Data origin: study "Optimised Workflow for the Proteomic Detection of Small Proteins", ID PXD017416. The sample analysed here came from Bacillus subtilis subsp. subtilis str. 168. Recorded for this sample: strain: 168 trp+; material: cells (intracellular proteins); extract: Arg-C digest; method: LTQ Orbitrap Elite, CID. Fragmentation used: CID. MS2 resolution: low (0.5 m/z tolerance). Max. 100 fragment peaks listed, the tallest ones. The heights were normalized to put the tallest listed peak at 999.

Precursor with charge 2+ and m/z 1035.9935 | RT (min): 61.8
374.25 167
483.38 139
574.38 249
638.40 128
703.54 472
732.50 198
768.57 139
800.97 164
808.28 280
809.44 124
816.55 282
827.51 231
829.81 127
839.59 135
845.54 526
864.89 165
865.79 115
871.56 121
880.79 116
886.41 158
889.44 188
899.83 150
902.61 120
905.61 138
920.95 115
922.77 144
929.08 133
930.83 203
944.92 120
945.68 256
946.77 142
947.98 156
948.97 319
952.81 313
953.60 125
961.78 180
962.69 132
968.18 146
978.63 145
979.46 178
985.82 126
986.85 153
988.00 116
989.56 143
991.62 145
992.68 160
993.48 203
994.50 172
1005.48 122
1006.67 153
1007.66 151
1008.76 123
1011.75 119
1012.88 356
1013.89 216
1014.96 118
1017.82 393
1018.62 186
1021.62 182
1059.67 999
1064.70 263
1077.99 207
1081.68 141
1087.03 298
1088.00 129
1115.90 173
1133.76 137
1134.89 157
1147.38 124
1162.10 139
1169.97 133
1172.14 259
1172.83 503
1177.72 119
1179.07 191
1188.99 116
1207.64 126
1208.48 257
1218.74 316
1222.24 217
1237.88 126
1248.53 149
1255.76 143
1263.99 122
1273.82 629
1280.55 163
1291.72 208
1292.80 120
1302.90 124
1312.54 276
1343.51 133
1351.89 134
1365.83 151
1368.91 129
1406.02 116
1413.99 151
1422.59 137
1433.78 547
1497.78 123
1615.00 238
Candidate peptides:
#1 FFDDLC(+57.02)TINEIQ(+0.98)SLAQR (prob. 98%)
Mods: carbamidomethylation on C6 and deamidation on Q12; Elemental formula: C90H139N23O31S; Theoretical neutral mass: 2069.9728 Da; Precursor mass error: -0.2 ppm; Share of listed intensity explained: 25%; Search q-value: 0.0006; From protein: Uncharacterized protein YerC (yerC, Q7BVT7); Residues: 30-46; Protein's organism: Bacillus subtilis; Residues the ladder does not order: F1-L5, S13-L14, A15-R17
Identified fragments: y3 at 374.25; y5 at 574.38; b5 at 638.40; y6 at 703.54; y7 at 816.55; a7 at 871.56; y8 at 945.68; y8 isotope at 946.77; y9 at 1059.67; y10 at 1172.83; b10 or y11-H2O at 1255.76; y11 at 1273.82; b11 at 1368.91; y12 at 1433.78; b12 at 1497.78